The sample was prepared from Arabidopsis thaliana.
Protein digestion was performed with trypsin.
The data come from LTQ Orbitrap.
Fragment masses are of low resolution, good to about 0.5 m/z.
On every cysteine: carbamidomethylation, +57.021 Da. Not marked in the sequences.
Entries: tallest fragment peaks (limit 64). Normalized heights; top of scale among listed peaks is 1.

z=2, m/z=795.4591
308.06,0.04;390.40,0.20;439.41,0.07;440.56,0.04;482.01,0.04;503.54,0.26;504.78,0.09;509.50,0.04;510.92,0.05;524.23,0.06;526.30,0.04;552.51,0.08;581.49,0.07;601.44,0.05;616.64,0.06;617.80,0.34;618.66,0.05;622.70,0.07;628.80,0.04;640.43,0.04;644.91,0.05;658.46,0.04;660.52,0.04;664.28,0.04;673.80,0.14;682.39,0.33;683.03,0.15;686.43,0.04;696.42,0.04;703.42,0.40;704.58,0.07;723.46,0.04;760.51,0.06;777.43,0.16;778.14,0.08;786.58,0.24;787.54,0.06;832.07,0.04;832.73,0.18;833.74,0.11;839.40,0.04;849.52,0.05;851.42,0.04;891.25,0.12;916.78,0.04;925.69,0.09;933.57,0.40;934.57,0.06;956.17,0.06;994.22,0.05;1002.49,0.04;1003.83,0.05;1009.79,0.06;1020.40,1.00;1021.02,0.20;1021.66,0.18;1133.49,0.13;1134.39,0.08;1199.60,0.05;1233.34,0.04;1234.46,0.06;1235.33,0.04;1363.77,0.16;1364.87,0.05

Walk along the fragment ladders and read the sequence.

The neutral mass calculated from the precursor m/z 795.4591 and charge 2+ is 1588.904 Da.

y series, C-terminal end first, starting from the mass of water plus a proton (19.018):
y? 390.40: +371.38 = residues not identified by this step
y? 503.54: +113.14 = L/I
y? 616.64: +113.10 = L/I
y? 703.42: +86.78 = S
y? 832.73: +129.31 = E
y? 933.57: +100.84 = T
y? 1020.40: +86.83 = S
y? 1133.49: +113.09 = L/I
y? 1363.77: +230.28 = perhaps D + D, or E + T, or M + V (order unknown)
Difference between MH+ and the last y ion: 226.14 = perhaps E + P, or L/I + L/I (order unknown)

The steps fix <226.14><230.28>LSTESLL<371.38>, where a mass stands for residues that they leave open. Read L as L or I.

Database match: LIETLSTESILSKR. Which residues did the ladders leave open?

- LI: calculated 226.168, observed 226.14
- ET: calculated 230.090, observed 230.28
- SKR: calculated 371.228, observed 371.38
Peptide mass: 1588.904 Da (calculated).

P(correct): 99%
Fragment assignments:
390.40,y3
439.41,b4-H2O
503.54,y4
510.92,y9²⁺
552.51,b5-H2O
616.64,y5
617.80,y11²⁺
682.39,y12²⁺
686.43,y6-NH3
703.42,y6
704.58,y6 isotope
786.58,p-H2O²⁺
832.73,y7
833.74,y7 isotope
933.57,y8
934.57,y8 isotope
1002.49,y9-H2O
1020.40,y9
1133.49,y10
1134.39,y10 isotope
1363.77,y12
1364.87,y12 isotope